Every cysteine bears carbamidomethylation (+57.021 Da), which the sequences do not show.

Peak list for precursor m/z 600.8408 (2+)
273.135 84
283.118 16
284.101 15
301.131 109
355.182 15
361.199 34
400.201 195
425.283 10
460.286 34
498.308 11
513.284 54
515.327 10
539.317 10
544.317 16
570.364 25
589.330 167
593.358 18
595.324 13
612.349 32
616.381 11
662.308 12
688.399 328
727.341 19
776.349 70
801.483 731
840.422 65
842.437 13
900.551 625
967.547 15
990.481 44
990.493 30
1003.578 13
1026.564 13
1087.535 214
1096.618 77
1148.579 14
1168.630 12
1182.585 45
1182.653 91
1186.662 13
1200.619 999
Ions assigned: y3 +K[+86.0368]AR 460.286; y4 +E 589.330; y5 +V 688.399; y6 +L 801.483; y7 +V 900.551; b2 +NW 301.131; b3 +V 400.201; b4 +L 513.284; b5 +V 612.349; b8 +EK[+86.0368]A 1026.564; b2-H2O 283.118; b2-NH3 284.101; b5-NH3 595.324; a2 273.135; int(WVLV) 498.308
Call: NWVLVEK[+86.0368]AR 90%
Theoretical neutral mass: 1199.6663 Da; Precursor error: +0.7 ppm; Share of listed intensity explained: 56%; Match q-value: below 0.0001; Protein: Adenosine kinase (Adk, P55264); Protein positions: 171-179; Species: Mus musculus; Order not fixed by the main ion series: N1-W2, K7-A8

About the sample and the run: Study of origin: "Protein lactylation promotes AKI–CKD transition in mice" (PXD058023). Sampled organism(s): Mus musculus. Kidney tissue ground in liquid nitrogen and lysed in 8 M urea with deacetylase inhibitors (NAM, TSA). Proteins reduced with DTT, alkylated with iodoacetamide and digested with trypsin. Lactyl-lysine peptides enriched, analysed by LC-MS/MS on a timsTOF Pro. The sample: material: kidney. Proteins were proteolysed with trypsin. Source instrument: timsTOF Pro. Where isotope peaks gave a fragment's charge, it was converted to its singly charged m/z.